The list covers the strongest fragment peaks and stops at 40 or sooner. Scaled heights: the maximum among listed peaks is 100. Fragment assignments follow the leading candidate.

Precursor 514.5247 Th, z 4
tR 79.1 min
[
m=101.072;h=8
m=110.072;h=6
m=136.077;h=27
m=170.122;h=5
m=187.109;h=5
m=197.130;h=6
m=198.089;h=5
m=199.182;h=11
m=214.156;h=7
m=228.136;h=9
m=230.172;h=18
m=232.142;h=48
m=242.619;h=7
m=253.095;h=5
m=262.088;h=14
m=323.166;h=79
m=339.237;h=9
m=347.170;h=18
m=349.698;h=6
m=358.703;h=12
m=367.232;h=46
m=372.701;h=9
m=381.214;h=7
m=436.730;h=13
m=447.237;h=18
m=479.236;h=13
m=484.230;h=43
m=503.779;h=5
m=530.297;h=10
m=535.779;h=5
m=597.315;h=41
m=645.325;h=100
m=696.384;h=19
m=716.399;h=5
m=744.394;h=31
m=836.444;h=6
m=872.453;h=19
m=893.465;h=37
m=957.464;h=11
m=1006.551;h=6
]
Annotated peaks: {"232.142": "y2", "347.170": "y3", "484.230": "y4", "242.619": "y4^2", "597.315": "y5", "696.384": "y6", "957.464": "y9", "479.236": "y9^2", "535.779": "y10^2", "367.232": "b1", "530.297": "b2", "645.325": "b3", "323.166": "b3^2", "744.394": "b4", "372.701": "b4^2", "872.453": "b5", "436.730": "b5^2", "836.444": "y8-64", "893.465": "y9-64", "447.237": "y9-64^2", "1006.551": "y10-64", "503.779": "y10-64^2", "339.237": "a1", "716.399": "a4", "228.136": "VQ internal", "253.095": "HD internal", "262.088": "GGM[Oxidation] internal", "101.072": "Q immonium", "110.072": "H immonium", "136.077": "Y immonium", "230.172": "intact tag"}
Peptide call: [TMT6plex]-HYDVQLIGGM[Oxidation]VLHDGR
Probability correct: 99%
Other candidates: none close
Modified residues: a TMT 6/10/11-plex tag on the N-terminus and oxidation on M10
Chemical formula: C87[13C]4H144N25[15N]O26S
Matched intensity: 91%
Protein's organism: Desulfitobacterium hafniense
Measured neutral mass: 2054.070 Da
Order taken from the database: G8-M10, G15-R16

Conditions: Species: Desulfitobacterium hafniense DCB-2. Recorded for this sample: strain: DCB-2; material: cells; extract: OFF-Gel peptide fraction; fraction: 07. Digestion: trypsin. Mass spectrometer Orbitrap Fusion Lumos, fragmentation HCD.